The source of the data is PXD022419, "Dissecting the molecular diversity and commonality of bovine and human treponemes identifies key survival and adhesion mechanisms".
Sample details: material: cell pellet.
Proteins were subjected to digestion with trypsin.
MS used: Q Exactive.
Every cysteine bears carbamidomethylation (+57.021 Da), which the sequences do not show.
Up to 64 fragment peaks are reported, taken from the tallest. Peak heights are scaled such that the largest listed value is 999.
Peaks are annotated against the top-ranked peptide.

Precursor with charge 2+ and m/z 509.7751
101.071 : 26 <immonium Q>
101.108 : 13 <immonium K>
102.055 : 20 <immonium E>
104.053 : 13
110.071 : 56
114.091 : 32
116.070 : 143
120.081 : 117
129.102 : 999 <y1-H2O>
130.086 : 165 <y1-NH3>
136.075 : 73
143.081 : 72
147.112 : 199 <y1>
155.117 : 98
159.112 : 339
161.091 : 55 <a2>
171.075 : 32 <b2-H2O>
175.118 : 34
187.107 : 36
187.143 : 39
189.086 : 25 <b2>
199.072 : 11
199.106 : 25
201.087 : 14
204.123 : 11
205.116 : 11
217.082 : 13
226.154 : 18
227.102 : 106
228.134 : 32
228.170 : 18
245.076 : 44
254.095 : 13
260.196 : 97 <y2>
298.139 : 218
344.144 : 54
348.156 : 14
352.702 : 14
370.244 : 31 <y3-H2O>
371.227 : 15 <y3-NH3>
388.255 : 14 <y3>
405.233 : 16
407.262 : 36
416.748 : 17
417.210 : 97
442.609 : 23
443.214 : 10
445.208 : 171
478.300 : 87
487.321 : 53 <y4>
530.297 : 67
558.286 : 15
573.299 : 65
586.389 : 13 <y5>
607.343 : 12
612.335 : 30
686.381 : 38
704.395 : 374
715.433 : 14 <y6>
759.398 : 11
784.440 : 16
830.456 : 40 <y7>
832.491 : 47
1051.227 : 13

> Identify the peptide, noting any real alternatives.
STDEVVQLK
Confidence: very strong, 99%
Likely interfering peptide: SVKPEAFLK/2 at m/z 509.80, with 187.107 -> b2; 407.262 -> y3; 478.300 -> y4; 607.343 -> y5; 612.335 -> b6; 704.395 -> y6; 759.398 -> b7; 832.491 -> y7